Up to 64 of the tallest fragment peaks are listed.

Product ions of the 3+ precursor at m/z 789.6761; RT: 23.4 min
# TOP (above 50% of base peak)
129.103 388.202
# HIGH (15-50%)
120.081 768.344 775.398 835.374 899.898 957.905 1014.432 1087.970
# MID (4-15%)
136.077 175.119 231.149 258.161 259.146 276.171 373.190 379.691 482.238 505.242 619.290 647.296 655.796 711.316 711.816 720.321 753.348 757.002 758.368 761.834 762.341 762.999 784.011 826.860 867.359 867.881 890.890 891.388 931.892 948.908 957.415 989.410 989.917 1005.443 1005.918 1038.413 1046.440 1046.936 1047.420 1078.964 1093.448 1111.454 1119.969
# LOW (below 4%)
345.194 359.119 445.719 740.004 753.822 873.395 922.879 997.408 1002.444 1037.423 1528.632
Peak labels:
120.081 → F immonium
136.077 → Y immonium
175.119 → y1
258.161 → b2-H2O
259.146 → b2-NH3
276.171 → b2
359.119 → int. NDE
373.190 → b3-NH3
379.691 → y6-NH3^2
388.202 → y6^2
445.719 → y7^2
482.238 → y4
505.242 → b4
655.796 → y10^2
711.316 → y11-H2O^2
711.816 → y11-NH3^2
720.321 → y11^2
758.368 → y6-NH3
768.344 → p-CH4SO^3
775.398 → y6
784.011 → p-NH3^3
873.395 → y7-NH3
899.898 → y14-CH4SO^2
922.879 → y14-H2O^2
931.892 → y14^2
957.415 → y15-CH4SO^2
989.410 → y15^2
989.917 → y15^2 13C
1002.444 → y8-NH3
1014.432 → y16-CH4SO^2
1037.423 → y16-H2O^2
1046.440 → y16^2
1046.936 → y16^2 13C
1087.970 → y17-CH4SO^2
1111.454 → y17-NH3^2
1119.969 → y17^2
1528.632 → b12-CH4SO
Best candidate: KFNDEFM[+15.9949]EQYEDHRGYSR
Conf.: firm
Other possibilities: n/a
Modified residues: oxidation on M7
Precursor error: +1.8 ppm
Intensity explained: 59%
Cleavages seen: 10 of 17
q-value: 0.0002
Measured neutral mass: 2366.006 Da

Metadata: Peptides were produced with trypsin as the protease. For these spectra the fragmentation method was HCD.